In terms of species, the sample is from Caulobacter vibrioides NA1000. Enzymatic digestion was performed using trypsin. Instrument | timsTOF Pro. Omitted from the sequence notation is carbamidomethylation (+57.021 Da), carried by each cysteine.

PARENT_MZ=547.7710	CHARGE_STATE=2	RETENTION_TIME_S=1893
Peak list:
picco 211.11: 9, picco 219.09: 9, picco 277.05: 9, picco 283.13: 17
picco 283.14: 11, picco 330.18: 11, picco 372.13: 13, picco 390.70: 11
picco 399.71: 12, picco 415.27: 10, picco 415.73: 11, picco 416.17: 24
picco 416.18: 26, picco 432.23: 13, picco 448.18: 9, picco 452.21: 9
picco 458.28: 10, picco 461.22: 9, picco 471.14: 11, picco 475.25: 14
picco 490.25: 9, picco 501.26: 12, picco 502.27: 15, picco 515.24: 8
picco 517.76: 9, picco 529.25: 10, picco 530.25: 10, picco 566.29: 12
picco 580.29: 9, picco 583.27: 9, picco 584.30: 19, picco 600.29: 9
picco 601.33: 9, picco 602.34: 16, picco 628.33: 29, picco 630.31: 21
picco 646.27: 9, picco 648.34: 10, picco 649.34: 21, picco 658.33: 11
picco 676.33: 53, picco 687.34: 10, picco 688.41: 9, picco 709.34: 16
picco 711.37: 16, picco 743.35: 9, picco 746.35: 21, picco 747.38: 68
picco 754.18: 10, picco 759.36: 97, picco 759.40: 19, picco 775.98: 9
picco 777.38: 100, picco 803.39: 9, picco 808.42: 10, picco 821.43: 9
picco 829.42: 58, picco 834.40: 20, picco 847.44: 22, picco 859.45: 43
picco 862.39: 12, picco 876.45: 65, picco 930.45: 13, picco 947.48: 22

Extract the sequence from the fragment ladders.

The 2+ precursor ion, m/z 547.7710, has neutral mass 1093.527 Da.

From a start of one proton (1.007), the b ions read from the N-terminal end:
b? 416.18: +415.17 = residues not identified by this step
b? 529.25: +113.07 = L/I
b? 676.33: +147.08 = F
b? 777.38: +101.05 = T
b? 876.45: +99.07 = V
b? 947.48: +71.03 = A
Spacing between the final b ion and MH+ minus water: 129.04 = E

These steps get as far as [415.17 Da]LFTVAE, leaving the gaps open. Read L as L or I.

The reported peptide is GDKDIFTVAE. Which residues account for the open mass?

GDKD accounts for the 415.17 gap (calc. 415.170).
Total: 1093.529 Da calculated, 1093.527 Da from the precursor.

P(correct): 99%
Fragment matches: y2 = 219.09, b3-H2O = 283.14, b4 = 416.18, a5 = 501.26, b5 = 529.25, y5 = 566.29, b6-H2O = 658.33, b6 = 676.33, b7-H2O = 759.36, b7 = 777.38, b8 = 876.45, b9-NH3 = 930.45, b9 = 947.48